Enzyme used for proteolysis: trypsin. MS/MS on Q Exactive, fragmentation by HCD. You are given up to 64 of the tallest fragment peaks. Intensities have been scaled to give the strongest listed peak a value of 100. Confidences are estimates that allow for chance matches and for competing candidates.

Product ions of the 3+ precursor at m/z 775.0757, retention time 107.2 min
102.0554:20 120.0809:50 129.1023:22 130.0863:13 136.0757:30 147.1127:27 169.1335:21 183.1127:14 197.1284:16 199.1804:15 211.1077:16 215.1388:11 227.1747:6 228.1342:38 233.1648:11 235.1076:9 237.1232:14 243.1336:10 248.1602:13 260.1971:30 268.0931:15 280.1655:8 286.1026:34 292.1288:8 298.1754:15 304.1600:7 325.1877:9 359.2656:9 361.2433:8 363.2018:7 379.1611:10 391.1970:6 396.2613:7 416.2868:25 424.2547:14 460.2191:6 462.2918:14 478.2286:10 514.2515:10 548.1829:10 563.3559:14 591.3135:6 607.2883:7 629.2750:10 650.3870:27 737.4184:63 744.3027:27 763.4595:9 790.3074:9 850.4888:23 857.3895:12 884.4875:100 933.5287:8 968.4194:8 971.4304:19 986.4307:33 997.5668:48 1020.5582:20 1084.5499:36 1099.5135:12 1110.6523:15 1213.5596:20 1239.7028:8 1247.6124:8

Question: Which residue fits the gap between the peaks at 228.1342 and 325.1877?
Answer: That is a gap of 97.0535, so it matches proline (P) (residue mass 97.0528).

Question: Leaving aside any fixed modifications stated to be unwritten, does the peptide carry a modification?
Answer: No reportable modification.

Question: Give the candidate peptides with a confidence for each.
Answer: LNPVTTDDDLEIIFSSFGVLK
ID confidence: 99%

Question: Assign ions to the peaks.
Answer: E immonium (102.0554); F immonium (120.0809); y1-H2O (129.1023); y1-NH3 (130.0863); y1 (147.1127); internal PV-CO (169.1335); internal PV (197.1284); internal II-CO (199.1804); b2-NH3 (211.1077); internal LE-CO (215.1388); internal II (227.1747); b2 (228.1342); internal FS (235.1076); internal LE (243.1336); y2 (260.1971); internal PVT-H2O (280.1655); internal SFG (292.1288); internal PVT (298.1754); b3 (325.1877); y3 (359.2656); internal SSFG (379.1611); internal SFGV (391.1970); a4 (396.2613); y4 (416.2868); b4 (424.2547); internal PVTTD (514.2515); y5 (563.3559); internal PVTTDD (629.2750); y6 (650.3870); y7 (737.4184); y8 (884.4875); b9 (971.4304); y9 (997.5668); y10 (1110.6523); b11 (1213.5596); y11 (1239.7028)

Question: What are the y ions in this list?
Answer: y1, y2, y3, y4, y5, y6, y7, y8, y9, y10 and y11.